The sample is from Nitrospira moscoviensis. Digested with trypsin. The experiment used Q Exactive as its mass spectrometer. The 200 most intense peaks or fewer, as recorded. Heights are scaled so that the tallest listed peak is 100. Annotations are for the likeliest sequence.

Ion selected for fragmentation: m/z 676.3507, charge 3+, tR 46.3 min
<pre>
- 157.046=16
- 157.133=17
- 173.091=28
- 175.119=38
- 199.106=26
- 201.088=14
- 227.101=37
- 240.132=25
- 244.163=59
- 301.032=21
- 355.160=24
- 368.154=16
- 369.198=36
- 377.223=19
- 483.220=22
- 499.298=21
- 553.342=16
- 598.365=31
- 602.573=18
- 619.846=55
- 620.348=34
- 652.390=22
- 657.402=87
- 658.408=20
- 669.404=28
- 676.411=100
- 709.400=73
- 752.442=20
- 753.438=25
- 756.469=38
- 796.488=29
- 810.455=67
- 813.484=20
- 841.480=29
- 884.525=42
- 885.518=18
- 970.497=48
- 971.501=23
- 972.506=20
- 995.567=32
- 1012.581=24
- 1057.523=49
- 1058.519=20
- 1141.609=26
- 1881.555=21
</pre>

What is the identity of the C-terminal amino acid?
Residue: arginine (R).

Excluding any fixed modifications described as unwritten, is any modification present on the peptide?
Yes, carbamidomethylation on C11.

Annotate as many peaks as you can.
m/z 173.091: AT internal
m/z 175.119: y1
m/z 201.088: AE internal
m/z 369.198: y3
m/z 377.223: b7-NH3^2
m/z 499.298: b4
m/z 598.365: b5
m/z 652.390: y6
m/z 669.404: b6
m/z 709.400: y7
m/z 752.442: b7-H2O
m/z 753.438: b7-NH3
m/z 810.455: y8
m/z 841.480: b8
m/z 970.497: y9
m/z 971.501: y9 13C
m/z 972.506: y9 13C2
m/z 1057.523: y10
m/z 1058.519: y10 13C

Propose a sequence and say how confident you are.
{"RQLTVATAESC[Carbamidomethyl]TGGLIGHR": "99%"}

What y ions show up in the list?
y1, y3, y6, y7, y8, y9 and y10.

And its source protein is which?
CinA-like protein (cinA, A0A0K2GDC1), residues 283 to 301.

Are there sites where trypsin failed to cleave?
1 altogether: after R1.

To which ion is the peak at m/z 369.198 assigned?
m/z 369.198 corresponds to y3, i.e. the last 3 residues (GHR), charge 1+.